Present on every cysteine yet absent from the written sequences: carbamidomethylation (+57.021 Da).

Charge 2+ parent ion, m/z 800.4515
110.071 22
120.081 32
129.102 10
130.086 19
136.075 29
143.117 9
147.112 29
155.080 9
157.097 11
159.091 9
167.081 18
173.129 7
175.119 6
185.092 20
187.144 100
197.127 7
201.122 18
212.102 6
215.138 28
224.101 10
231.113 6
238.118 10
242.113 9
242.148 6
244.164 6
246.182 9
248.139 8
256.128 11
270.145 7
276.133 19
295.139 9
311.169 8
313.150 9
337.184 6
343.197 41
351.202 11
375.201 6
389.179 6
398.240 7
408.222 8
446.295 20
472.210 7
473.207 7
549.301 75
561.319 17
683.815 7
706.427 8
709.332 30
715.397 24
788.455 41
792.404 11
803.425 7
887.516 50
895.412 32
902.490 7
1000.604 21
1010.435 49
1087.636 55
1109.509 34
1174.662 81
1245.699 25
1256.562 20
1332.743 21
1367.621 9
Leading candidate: LGPSASSLVNLDSLVK 99%
Modifications: none | Chemical formula: C70H122N18O24 | Theoretical neutral mass: 1598.8879 Da | Cleavages seen: 12 of 15 | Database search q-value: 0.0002 | Protein match: Epsin-3 (Epn3, Q91W69) | Organism: Mus musculus | Observed mass: 1598.888 Da | Stretches of unproven order: L1-G2, N10-L11, S13-L14
Annotated peaks:
129.102 → y1-H2O
130.086 → y1-NH3
143.117 → a2
147.112 → y1
224.101 → internal GPS-H2O
238.118 → internal PSA-H2O
242.113 → internal GPS
246.182 → y2
256.128 → internal PSA
313.150 → internal GPSA
337.184 → b4-H2O
408.222 → b5-H2O
446.295 → y4
561.319 → y5
715.397 → y14++
788.455 → y7
887.516 → y8
1000.604 → y9
1087.636 → y10
1174.662 → y11
1245.699 → y12
1332.743 → y13

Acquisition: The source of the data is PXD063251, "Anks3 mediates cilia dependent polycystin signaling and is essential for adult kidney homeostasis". This sample is of Mus musculus origin. Proteolytic enzyme: trypsin. Instrument of acquisition: Q Exactive Plus.